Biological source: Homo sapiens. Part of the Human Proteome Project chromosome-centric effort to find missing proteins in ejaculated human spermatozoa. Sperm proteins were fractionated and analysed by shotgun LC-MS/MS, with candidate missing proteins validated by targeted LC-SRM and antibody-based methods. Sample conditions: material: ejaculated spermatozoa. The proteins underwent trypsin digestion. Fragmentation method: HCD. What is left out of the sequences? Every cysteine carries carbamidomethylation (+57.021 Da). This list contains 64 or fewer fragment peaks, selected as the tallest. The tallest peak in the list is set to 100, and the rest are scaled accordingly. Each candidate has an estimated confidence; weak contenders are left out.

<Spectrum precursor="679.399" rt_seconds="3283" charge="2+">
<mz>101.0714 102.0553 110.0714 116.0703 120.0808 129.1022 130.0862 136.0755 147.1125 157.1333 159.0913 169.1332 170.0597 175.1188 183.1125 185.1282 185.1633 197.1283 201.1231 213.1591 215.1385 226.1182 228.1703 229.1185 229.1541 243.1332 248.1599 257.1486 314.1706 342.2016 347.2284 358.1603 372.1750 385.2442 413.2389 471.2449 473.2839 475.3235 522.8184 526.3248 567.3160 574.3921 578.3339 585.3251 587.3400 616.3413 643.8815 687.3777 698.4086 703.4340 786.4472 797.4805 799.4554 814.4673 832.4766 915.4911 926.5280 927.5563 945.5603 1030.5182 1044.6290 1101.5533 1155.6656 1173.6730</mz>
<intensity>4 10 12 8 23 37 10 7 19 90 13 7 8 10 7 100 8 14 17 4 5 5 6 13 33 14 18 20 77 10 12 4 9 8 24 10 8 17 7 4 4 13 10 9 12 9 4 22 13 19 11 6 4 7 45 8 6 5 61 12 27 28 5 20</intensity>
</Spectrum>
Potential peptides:
1) ALEVLEEVKVTK (firm)
PTMs: none; Chemical formula: C61H108N14O20; Matched intensity: 72%; Bond coverage: 11 of 11; Taxon: Homo sapiens; Order taken from the database: none
Fragment annotation:
E immonium	102.0553
y1-H2O	129.1022
y1-NH3	130.0862
y1	147.1125
a2	157.1333
int VT-H2O	183.1125
b2	185.1282
int VL-CO	185.1633
int VT	201.1231
int VL	213.1591
int LE-CO	215.1385
int VK	228.1703
int EV	229.1185
int LE	243.1332
y2	248.1599
b3	314.1706
int LEV	342.2016
y3	347.2284
int EEV	358.1603
int LEE	372.1750
a4	385.2442
b4	413.2389
int EVLE	471.2449
y8++	473.2839
y4	475.3235
y9++	522.8184
b5	526.3248
y5	574.3921
y10-H2O++	578.3339
y10++	587.3400
y11++	643.8815
y6	703.4340
y7-H2O	814.4673
y7	832.4766
y8-H2O	927.5563
y8	945.5603
y9	1044.6290
y10-H2O	1155.6656
y10	1173.6730